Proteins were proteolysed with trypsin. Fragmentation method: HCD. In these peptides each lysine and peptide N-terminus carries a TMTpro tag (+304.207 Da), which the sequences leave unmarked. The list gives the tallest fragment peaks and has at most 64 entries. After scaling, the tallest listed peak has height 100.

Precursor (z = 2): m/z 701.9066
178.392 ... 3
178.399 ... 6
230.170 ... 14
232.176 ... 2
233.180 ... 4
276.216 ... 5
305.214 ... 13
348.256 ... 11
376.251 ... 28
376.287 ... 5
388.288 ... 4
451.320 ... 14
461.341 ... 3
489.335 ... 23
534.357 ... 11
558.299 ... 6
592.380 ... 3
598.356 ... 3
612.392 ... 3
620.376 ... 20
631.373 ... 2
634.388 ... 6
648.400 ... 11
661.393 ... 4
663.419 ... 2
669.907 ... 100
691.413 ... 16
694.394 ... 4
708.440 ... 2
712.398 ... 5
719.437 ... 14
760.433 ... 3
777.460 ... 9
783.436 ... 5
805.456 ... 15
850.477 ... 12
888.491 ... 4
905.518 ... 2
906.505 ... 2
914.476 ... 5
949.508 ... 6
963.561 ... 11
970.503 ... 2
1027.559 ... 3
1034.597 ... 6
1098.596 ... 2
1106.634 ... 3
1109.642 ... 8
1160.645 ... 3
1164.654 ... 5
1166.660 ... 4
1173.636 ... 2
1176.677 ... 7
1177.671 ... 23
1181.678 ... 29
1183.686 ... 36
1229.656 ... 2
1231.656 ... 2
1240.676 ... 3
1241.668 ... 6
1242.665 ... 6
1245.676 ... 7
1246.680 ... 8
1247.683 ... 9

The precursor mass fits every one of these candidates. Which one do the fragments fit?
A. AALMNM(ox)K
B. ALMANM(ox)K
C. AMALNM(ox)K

Final answer: B, ALMANM(ox)K.

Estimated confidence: 99%
Peaks accounted for: prec-CH4SO^2+ at 669.91, b(1) at 376.25, b(2) at 489.34, b(3) at 620.38, b(4) at 691.41, b(5) at 805.46, y(1) at 451.32, y(4)-CH4SO at 719.44, whole tag at 305.21, y(5)-CH4SO at 850.48, a(1) at 348.26, y(2)-CH4SO at 534.36, y(6)-CH4SO at 963.56, y(3)-CH4SO at 648.40, a(5) at 777.46, y(4) at 783.44, y(3) at 712.40, y(5) at 914.48, b(6)-CH4SO at 888.49, y(6) at 1027.56, a(2) at 461.34, a(3) at 592.38, y(2) at 598.36, a(4) at 663.42